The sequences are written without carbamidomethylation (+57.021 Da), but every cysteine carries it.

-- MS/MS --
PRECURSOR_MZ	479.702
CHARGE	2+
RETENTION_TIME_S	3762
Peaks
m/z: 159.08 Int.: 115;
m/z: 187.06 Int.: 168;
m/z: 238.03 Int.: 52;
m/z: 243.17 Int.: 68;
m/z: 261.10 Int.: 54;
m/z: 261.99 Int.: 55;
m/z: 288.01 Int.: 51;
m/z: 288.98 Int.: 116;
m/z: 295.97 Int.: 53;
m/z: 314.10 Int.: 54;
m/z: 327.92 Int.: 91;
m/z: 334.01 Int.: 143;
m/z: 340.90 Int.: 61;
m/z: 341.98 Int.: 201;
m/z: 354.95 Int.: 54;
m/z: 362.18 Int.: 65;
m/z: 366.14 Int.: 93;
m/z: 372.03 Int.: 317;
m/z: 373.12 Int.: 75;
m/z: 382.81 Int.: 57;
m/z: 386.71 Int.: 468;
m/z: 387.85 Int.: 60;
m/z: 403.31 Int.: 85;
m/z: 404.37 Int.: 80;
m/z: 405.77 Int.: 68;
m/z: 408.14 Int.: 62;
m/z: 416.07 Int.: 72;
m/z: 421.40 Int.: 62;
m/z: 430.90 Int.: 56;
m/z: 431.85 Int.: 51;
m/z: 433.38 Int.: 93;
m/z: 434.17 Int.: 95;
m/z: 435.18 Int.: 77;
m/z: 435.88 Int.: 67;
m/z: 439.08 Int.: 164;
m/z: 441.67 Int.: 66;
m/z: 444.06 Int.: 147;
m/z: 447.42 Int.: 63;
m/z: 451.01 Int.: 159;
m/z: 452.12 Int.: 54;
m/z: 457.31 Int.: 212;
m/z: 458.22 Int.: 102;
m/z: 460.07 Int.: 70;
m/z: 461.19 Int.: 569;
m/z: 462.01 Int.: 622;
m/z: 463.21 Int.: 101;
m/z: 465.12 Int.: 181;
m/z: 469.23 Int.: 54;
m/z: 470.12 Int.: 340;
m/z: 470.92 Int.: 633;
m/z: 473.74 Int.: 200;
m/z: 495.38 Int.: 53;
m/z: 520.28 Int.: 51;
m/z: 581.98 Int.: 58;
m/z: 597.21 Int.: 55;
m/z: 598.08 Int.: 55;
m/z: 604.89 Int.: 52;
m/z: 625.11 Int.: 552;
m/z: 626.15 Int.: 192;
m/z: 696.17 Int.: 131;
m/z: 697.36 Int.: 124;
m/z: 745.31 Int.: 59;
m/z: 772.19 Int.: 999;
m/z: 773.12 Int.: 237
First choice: DAFWEM(diox)K (0.85); alternatively other (0.15)
Matched intensity: 37%
Protein's organism: Escherichia coli
Observed mass: 957.389 Da
Fragment ions: y5 at 772.19, parent-H2O++ at 470.92, y4 at 625.11, y5++ at 386.71, y5 isotope at 773.12, y4 isotope at 626.15, b2 at 187.06, y3 at 439.08, b3 at 334.01

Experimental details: The sample was taken from Escherichia coli. Sample details: method: C18 nanoLC, Orbitrap Fusion Lumos, positive mode, DDA CID. Peptides were produced with trypsin as the protease. Ion dissociation was performed by CID. Low-resolution MS/MS; allow 0.5 m/z on fragment masses.